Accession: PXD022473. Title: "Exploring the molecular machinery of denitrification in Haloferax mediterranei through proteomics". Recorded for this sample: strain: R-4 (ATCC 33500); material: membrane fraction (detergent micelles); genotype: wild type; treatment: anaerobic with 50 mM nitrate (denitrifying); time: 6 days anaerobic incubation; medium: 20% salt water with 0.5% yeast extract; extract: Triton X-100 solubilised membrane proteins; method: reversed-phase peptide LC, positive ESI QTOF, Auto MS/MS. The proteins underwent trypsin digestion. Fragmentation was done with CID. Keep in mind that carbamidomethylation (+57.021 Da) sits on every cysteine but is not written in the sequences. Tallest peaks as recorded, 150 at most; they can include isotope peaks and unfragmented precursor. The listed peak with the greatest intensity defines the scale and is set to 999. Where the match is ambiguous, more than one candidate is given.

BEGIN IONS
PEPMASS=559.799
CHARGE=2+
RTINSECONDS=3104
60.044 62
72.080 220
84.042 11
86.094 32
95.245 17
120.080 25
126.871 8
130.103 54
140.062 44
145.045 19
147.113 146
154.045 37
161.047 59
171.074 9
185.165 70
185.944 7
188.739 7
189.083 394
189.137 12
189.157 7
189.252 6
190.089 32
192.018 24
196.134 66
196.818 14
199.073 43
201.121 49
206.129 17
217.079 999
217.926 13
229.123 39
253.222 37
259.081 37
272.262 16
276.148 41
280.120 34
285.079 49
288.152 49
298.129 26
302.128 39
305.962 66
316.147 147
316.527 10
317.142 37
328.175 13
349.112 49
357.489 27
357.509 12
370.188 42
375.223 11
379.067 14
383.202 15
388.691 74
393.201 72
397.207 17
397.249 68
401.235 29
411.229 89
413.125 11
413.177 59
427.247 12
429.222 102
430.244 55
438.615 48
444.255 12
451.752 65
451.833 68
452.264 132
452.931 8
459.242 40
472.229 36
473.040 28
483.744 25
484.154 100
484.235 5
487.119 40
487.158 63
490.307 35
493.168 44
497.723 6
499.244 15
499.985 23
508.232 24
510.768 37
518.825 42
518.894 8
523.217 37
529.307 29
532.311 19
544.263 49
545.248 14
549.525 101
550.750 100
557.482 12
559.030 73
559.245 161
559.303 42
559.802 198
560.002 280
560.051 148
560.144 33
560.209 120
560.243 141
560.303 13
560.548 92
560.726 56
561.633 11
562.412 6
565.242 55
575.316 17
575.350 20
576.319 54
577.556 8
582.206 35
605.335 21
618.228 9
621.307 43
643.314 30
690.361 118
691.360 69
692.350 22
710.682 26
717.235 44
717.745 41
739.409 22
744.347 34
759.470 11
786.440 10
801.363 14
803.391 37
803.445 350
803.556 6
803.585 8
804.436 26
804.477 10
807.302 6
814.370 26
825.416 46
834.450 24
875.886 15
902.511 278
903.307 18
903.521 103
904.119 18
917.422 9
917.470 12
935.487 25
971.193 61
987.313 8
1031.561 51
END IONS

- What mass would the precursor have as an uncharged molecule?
  (m/z − 1.00728) × 2 = 1117.583 Da.

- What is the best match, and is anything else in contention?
  1) SEVIDSLVEK [0.99]

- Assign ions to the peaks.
  147.113 is y1, 276.148 is y2, 375.223 is y3, 575.350 is y5, 690.361 is y6, 803.445 is y7, 902.511 is y8, 451.752 is y8²⁺, 1031.561 is y9, 217.079 is b2, 316.147 is b3, 544.263 is b5, 199.073 is b2-H2O, 411.229 is b4-H2O, 825.416 is b8-H2O, 60.044 is a1, 189.083 is a2, 288.152 is a3, 201.121 is internal SL, 72.080 is imm(V), 86.094 is imm(L/I), 691.360 is y6 iso1, 903.521 is y8 iso1

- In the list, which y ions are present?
  y1, y2, y3, y5, y6, y7, y8 and y9.

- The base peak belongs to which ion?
  Identity of m/z 217.079: b2 - the first 2 residues (SE), charge 1+.

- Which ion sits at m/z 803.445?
  It is y7 at m/z 803.445: the last 7 residues (IDSLVEK), charge 1+.

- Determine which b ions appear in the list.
  b2, b3 and b5.